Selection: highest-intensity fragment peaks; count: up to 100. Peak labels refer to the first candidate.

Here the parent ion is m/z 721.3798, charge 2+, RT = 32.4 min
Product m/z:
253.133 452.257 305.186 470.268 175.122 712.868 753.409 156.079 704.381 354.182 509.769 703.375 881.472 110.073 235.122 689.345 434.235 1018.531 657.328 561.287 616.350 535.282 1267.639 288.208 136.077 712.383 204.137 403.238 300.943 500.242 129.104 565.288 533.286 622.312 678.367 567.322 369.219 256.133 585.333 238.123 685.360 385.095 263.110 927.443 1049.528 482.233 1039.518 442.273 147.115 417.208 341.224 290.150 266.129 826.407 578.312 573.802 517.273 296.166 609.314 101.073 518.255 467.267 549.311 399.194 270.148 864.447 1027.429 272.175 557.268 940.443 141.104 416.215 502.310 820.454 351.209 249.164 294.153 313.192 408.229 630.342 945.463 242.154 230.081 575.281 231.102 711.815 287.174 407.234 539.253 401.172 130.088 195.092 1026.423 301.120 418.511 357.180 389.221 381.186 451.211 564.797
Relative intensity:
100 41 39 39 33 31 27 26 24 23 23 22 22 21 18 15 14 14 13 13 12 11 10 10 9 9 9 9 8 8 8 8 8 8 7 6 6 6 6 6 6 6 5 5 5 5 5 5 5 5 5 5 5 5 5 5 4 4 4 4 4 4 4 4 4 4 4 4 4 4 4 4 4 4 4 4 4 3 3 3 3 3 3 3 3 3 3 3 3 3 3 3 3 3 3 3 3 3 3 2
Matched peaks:
| m/z | ion |
|---|---|
| 175.122 | y1 |
| 290.150 | y2 |
| 403.238 | y3 |
| 502.310 | y4 |
| 616.350 | y5 |
| 753.409 | y6 |
| 881.472 | y7 |
| 1018.531 | y8 |
| 509.769 | y8²⁺ |
| 573.802 | y9²⁺ |
| 630.342 | y10²⁺ |
| 296.166 | b3 |
| 561.287 | b5 |
| 689.345 | b6 |
| 826.407 | b7 |
| 940.443 | b8 |
| 1039.518 | b9 |
| 1267.639 | b11 |
| 864.447 | y7-NH3 |
| 564.797 | y9-H2O²⁺ |
| 565.288 | y9-NH3²⁺ |
| 712.383 | p-H2O²⁺ |
| 712.868 | p-NH3²⁺ |
| 313.192 | internal ALQ |
| 101.073 | imm. Q |
| 110.073 | imm. H |
Putative peptide: (-17.03)-QALQHQHNVLDR
How sure: high
Modifications: cyclisation to pyroglutamate on the N-terminus; Theoretical neutral mass: 1440.7222 Da; Precursor error: +15.8 ppm; Intensity explained: 31%; Bond coverage: 10 of 11; Taxon: Carnobacterium divergens

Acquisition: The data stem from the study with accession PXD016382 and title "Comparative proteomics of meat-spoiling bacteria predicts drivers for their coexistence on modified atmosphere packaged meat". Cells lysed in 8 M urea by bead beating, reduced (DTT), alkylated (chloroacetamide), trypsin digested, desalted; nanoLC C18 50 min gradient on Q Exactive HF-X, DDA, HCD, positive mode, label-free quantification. Digest: trypsin. Recorded with HCD fragmentation (instrument: Q Exactive HF-X).